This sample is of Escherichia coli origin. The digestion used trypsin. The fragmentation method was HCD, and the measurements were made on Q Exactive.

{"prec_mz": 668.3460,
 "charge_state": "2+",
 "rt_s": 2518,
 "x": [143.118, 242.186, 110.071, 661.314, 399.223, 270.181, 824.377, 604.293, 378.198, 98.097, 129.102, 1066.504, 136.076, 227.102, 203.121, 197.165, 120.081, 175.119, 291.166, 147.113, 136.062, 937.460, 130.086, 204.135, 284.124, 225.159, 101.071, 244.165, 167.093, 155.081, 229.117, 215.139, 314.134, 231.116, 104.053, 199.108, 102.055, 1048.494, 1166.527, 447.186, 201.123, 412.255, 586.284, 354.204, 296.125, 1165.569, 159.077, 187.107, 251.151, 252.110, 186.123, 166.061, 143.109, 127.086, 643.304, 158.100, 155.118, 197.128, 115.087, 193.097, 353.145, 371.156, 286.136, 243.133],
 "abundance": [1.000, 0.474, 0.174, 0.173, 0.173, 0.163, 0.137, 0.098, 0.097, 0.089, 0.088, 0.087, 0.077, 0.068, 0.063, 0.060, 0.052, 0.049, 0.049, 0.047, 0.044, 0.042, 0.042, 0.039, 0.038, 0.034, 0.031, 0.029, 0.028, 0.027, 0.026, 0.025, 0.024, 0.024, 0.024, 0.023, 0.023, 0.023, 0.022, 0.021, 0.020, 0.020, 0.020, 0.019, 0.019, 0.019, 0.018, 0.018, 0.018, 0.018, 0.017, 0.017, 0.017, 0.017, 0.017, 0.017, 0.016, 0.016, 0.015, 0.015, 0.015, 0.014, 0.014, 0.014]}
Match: (cam)-IVEIYGPESSGK (0.90)
Modifications: carbamidomethylation on the N-terminus
Calculated mass: 1334.6718 Da
Precursor error: +4.2 ppm
Explained intensity: 77%
Protein match: Protein RecA (recA, P0A7G8)
Taxon: Escherichia coli
Precursor neutral mass: 1334.677 Da
Stretches of unproven order: P7-E8
Labelled peaks:
y1 +K	147.113
y2 +G	204.135
y3 +S	291.166
y4 +S	378.198
y6 +PE	604.293
y7 +G	661.314
y8 +Y	824.377
y9 +I	937.460
y10 +E	1066.504
y11 +V	1165.569
b2 +(cam)-IV	270.181
b3 +E	399.223
y1-H2O	129.102
y1-NH3	130.086
y2-H2O	186.123
y2-NH3	187.107
y6-H2O	586.284
y7-H2O	643.304
y10-H2O	1048.494
a1	143.118
a2	242.186
internal GP-CO	127.086
internal GP	155.081
internal PE-CO	199.108
internal VE-CO	201.123
internal EI-CO	215.139
internal PE	227.102
internal VE	229.117
internal EI	243.133
internal GPE	284.124
internal PES-H2O	296.125
internal PES	314.134
internal GPES	371.156
internal YGPE	447.186
imm E	102.055
imm Y	136.076